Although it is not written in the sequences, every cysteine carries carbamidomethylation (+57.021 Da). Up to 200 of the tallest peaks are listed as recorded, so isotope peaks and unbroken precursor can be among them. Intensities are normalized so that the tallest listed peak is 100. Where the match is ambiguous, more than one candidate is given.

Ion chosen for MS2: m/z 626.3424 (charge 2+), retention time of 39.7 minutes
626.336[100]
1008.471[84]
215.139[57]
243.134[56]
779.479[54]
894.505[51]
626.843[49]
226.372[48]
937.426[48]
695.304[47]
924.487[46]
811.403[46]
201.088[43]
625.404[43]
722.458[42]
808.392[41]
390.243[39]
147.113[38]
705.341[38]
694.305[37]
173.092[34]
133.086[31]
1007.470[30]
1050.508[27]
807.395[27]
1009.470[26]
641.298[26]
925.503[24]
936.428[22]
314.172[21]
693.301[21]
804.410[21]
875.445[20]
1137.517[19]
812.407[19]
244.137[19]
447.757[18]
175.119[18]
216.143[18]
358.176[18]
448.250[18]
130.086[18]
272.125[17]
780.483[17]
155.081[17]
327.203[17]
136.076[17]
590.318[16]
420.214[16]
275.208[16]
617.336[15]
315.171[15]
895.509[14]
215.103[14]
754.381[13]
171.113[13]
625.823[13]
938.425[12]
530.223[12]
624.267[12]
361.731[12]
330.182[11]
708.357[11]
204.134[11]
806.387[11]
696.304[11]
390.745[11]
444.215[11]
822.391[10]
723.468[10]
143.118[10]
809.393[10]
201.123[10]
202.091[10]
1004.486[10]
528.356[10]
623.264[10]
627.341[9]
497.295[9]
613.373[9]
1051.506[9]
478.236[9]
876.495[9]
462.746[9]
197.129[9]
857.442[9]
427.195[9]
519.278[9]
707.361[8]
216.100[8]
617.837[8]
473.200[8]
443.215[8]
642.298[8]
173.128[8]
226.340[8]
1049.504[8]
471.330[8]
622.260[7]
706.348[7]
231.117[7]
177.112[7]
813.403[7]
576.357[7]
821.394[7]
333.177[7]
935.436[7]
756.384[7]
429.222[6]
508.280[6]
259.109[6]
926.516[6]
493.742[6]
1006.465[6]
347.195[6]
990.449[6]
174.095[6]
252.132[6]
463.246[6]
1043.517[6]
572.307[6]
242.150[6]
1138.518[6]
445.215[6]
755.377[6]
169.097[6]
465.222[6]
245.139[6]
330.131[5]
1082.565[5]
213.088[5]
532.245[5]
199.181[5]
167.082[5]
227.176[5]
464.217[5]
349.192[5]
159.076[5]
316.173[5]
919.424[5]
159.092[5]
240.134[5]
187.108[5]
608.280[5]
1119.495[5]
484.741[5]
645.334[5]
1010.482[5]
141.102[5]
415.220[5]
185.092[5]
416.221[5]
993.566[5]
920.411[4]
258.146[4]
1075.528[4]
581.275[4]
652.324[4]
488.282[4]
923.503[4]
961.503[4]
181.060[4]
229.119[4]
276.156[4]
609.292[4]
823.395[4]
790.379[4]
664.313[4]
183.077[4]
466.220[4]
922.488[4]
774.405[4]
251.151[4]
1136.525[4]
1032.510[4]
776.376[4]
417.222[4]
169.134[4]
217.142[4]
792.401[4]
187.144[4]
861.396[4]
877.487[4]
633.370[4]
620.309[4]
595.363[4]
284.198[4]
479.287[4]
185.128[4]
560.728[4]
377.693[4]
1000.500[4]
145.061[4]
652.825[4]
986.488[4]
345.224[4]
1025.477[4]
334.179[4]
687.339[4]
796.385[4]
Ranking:
- [-17.0265]-QFVDGPPGPVKK, probability 99%
Mods: cyclisation to pyroglutamate on the N-terminus | Chemical formula: C59H90N14O16 | Theoretical neutral mass: 1250.6659 Da | Precursor error: +3.5 ppm | Share of listed intensity explained: 19% | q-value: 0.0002 | From protein: Rac GTPase-activating protein 1 (RACGAP1, Q9H0H5) | Protein positions: 189-200 | Taxon: Homo sapiens | Stretches of unproven order: Q1-F2, P9-V10
Fragment ions: 130.086: y1-17, 147.113: y1, 231.117: a2, 259.109: b2, 272.125: int(VDG), 275.208: y2, 330.182: a3, 358.176: b3, 361.731: y7^2, 390.243: y8^2, 390.745: y8^2+i, 447.757: y9^2, 471.330: y4, 473.200: b4, 488.282: y10-18^2, 497.295: y10^2, 528.356: y5, 530.223: b5, 617.336: p-18^2, 617.837: p-18^2+i, 722.458: y7, 723.468: y7+i, 779.479: y8, 780.483: y8+i, 876.495: y9-18, 877.487: y9-17, 894.505: y9, 895.509: y9+i, 993.566: y10

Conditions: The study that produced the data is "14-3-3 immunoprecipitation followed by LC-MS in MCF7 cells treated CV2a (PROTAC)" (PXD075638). Taxonomy: Homo sapiens. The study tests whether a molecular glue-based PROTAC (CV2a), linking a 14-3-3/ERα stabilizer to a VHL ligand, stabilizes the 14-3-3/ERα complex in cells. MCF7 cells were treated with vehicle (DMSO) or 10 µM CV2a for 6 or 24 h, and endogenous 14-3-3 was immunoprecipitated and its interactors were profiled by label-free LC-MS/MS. Sample conditions: strain: MCF7; material: cells; extract: pan-14-3-3 immunoprecipitation. Enzymatic digestion was performed using trypsin. Note that the data were acquired on Orbitrap Exploris 480 with HCD fragmentation.